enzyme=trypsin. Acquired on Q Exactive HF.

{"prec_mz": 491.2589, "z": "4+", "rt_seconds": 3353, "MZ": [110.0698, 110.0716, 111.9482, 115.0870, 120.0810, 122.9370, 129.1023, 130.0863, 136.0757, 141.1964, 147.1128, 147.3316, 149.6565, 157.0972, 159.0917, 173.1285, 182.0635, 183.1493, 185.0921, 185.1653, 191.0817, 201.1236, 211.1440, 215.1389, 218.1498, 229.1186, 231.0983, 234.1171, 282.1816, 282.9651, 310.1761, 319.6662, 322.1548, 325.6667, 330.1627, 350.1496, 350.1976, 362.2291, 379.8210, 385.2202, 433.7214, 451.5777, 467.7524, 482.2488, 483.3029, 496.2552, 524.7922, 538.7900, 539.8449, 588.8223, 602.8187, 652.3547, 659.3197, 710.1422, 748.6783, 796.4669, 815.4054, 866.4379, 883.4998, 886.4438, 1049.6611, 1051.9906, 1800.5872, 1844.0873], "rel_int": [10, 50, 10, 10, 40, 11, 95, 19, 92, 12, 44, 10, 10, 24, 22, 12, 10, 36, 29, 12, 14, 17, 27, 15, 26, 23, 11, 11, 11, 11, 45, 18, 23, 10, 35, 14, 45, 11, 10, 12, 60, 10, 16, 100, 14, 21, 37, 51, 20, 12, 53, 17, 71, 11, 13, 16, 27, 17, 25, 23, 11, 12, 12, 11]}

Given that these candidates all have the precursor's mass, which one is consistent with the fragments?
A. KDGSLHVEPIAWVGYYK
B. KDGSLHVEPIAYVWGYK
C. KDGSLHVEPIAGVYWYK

The answer is C.

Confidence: high, 99%
Ions assigned: imm(H) (110.0716), y1-18 (129.1023), y1-17 (130.0863), imm(Y) (136.0757), y1 (147.1128), internal-GV (157.0972), imm(W) (159.0917), internal-SL-28 (173.1285), internal-PI-28 (183.1493), internal-SL (201.1236), internal-PI (211.1440), internal-VE (229.1186), internal-PIA (282.1816), y2 (310.1761), b6(2+) (319.6662), internal-YW-28 (322.1548), y4(2+) (330.1627), internal-YW (350.1496), b8(2+) (433.7214), b9(2+) (482.2488), y3 (496.2552), b10(2+) (538.7900), b12(2+) (602.8187), b13(2+) (652.3547), y4 (659.3197), y6 (815.4054), b8 (866.4379), y7 (886.4438)